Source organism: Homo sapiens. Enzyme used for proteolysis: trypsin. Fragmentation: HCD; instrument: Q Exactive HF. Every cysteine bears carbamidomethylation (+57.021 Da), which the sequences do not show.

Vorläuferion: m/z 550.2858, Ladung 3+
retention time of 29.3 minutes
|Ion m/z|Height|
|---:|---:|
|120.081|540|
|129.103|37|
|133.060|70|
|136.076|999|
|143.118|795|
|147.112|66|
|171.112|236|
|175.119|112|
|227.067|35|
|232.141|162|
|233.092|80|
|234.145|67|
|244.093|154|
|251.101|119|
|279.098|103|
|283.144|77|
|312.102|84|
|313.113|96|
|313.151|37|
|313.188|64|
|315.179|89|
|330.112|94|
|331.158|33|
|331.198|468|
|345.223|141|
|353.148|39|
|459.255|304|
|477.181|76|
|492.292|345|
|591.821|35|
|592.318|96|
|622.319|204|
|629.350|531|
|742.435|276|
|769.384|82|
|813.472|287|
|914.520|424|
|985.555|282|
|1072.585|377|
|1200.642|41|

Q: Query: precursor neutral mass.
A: Result 1647.836 Da; calc: (m/z − 1.00728) × 3.

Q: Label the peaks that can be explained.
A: [(120.081, "immonium F"), (136.076, "immonium Y"), (143.118, "a2"), (171.112, "b2"), (175.119, "y1"), (232.141, "y2"), (244.093, "internal-DQ"), (251.101, "internal-YD-CO"), (279.098, "internal-YD"), (315.179, "y5 2+"), (331.158, "internal-SATA"), (345.223, "y3"), (492.292, "y4"), (591.821, "y11-H2O 2+"), (592.318, "y11-NH3 2+"), (629.350, "y5"), (742.435, "y6"), (813.472, "y7"), (914.520, "y8"), (985.555, "y9"), (1072.585, "y10"), (1200.642, "y11")]

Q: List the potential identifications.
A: AVYDQSATALHFLGR
Match probability: 99%

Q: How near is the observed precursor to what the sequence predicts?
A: The m/z calculates to 550.2862, so the error is -0.8 ppm.

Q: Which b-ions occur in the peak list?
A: b2.

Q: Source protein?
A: Angiotensinogen (AGT, P01019), residues 454 to 468.

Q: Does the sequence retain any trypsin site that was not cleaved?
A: No, none.